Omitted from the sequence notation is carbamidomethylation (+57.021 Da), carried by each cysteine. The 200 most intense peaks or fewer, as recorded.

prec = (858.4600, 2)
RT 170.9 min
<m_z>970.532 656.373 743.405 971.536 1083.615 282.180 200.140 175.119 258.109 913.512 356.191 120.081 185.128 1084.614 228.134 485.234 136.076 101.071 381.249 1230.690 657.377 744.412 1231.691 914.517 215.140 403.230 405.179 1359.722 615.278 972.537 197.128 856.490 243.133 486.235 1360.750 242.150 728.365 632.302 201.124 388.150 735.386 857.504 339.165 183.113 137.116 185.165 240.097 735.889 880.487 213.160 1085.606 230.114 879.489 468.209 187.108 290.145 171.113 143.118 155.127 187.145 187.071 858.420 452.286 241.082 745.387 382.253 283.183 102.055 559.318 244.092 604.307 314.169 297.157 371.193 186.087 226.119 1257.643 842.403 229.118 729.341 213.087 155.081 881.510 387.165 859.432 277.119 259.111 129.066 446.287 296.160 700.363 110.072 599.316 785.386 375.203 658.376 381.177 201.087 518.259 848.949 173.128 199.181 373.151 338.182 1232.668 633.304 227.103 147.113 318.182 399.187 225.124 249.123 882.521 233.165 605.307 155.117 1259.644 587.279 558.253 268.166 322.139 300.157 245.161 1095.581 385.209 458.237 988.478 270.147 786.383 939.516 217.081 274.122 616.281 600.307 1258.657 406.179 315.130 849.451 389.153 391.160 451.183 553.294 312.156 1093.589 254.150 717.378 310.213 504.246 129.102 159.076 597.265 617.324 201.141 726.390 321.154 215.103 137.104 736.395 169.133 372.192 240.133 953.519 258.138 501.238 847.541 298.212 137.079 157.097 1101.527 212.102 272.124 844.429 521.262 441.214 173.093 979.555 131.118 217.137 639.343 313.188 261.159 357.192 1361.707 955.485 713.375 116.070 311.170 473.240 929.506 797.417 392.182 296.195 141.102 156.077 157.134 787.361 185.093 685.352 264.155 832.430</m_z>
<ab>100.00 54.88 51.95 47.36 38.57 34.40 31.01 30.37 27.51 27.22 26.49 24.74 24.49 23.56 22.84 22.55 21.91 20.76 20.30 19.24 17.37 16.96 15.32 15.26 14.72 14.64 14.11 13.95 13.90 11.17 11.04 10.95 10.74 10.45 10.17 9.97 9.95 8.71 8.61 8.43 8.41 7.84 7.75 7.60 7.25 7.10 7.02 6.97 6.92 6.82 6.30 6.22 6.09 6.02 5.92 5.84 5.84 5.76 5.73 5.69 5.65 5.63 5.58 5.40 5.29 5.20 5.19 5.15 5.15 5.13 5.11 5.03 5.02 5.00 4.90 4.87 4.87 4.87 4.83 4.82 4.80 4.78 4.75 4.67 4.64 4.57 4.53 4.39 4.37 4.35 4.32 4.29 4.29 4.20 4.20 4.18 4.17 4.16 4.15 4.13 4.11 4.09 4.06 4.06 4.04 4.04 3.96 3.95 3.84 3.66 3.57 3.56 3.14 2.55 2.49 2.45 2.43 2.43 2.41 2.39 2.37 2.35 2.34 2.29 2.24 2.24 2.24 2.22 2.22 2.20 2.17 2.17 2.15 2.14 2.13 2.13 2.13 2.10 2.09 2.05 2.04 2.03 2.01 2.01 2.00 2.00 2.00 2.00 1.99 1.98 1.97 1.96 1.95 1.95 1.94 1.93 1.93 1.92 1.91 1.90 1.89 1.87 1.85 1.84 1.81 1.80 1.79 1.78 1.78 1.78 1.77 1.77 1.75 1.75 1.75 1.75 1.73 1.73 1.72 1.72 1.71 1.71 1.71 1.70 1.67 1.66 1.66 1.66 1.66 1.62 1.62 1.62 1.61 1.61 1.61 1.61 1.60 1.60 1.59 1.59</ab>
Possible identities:
1. NLQEFLGGLSPGVLDR as its M+1 isotope, very likely
Mods: none; Molecular formula: C76H123N21O24; Theoretical neutral mass: 1713.9050 Da; Bond coverage: 13 of 15; Source protein: General transcription factor IIH subunit 4 (GTF2H4, Q92759); Neutral mass: 1714.905 Da (M+1 peak); Stretches of unproven order: N1-L2, G12-V13
Explained peaks: Imm-Q 101.071, Imm-E 102.055, Imm-F 120.081, internal-GV-CO 129.102, internal-LG-CO 143.118, internal-PG 155.081, internal-GV 157.097, internal-LG 171.113, internal-LS-CO 173.128, y1 175.119, internal-LS-H2O 183.113, internal-SP 185.093, internal-VL-CO 185.165, a2 200.140, internal-LS 201.124, a2 13C 201.141, internal-VL 213.160, b2 228.134, internal-LD 229.118, internal-QE-CO 230.114, internal-FL-CO 233.165, internal-QE-H2O 240.097, internal-LQ 242.150, internal-EF-CO 249.123, internal-PGV 254.150, internal-QE 258.109, internal-QE 13C 259.111, internal-FL 261.159, internal-EF 277.119, y2 290.145, internal-FLG 318.182, b3-H2O 338.182, b3-NH3 339.165, b3 356.191, b3 13C 357.192, internal-LQE 371.193, internal-LQE 13C 372.192, internal-FLGG 375.203, internal-GVLD 385.209, internal-QEF-H2O 387.165, y3 403.230, internal-QEF 405.179, internal-QEF 13C 406.179, b4-NH3 468.209, b4 485.234, b4 13C 486.235, internal-LQEF 518.259, y5 559.318, a5 604.307, a5 13C 605.307, b5-NH3 615.278, b5-NH3 13C 616.281, b5 632.302, b5 13C 633.304, y6-NH3 639.343, y6 656.373, y6 13C 657.377, y6 13C2 658.376, b6-NH3 728.365, y14-H2O 2+ 735.386, y14-H2O 2+ 13C 735.889, y14-H2O 2+ 13C2 736.395, y7 743.405, y7 13C 744.412, b6 745.387, b7-NH3 785.386, b7-NH3 13C 786.383, b8-NH3 842.403, p-H2O 2+ 848.949, p-H2O 2+ 13C 849.451, y8 856.490, y9 913.512, y9 13C 914.517, b9-NH3 955.485, y10 970.532, y10 13C 971.536, y10 13C2 972.537, y11 1083.615, y11 13C 1084.614, y12 1230.690, y12 13C 1231.691, y13 1359.722

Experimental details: Species sampled: Homo sapiens. The sample: material: formalin-fixed paraffin-embedded tumor tissue; clinical group: diffuse large B-cell lymphoma; mixed: patient tumor and super-SILAC cell line standard; extract: tryptic peptides, strong anion exchange fractionation. Protease: trypsin. Fragment ions were generated by HCD.